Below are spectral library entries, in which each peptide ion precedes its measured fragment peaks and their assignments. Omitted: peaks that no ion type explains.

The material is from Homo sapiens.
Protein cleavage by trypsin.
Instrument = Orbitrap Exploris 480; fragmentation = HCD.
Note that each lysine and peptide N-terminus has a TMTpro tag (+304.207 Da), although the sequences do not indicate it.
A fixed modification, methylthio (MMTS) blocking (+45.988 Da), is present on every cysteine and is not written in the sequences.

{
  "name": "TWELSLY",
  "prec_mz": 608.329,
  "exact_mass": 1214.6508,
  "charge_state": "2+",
  "masses": [136.08,159.09,182.08,295.17,305.22,406.26,592.34,693.39,721.38,834.47,903.50,921.50],
  "heights": [31,31,22,10,19,58,36,22,100,18,11,11],
  "ion": ["Y immonium","W immonium","y1","y2","whole tag","b1","b2","a3","b3","b4","b5-H2O","b5"]
}
ID confidence: 99%

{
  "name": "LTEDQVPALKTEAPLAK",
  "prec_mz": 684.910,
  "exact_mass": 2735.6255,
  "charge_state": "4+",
  "masses": [141.10,169.10,183.15,211.14,231.10,244.09,305.21,390.30,418.30,451.32,519.35,522.36,635.44,648.39,663.40,714.48,732.49,763.41,803.53,863.48,891.47,944.58,990.54,1015.61],
  "heights": [19,48,34,17,12,16,60,12,45,98,43,87,25,58,13,19,76,68,14,18,100,17,30,19],
  "ion": ["int. PA-CO","int. PA","int. PL-CO","int. PL","int. TE","int. DQ","whole tag","a1","b1","y1","b2","y2","y3","b3","int. KTE","y4-H2O","y4","b4","y5","a5","b5","int. PALKTE","b6","y7-H2O"]
}
ID confidence: 99%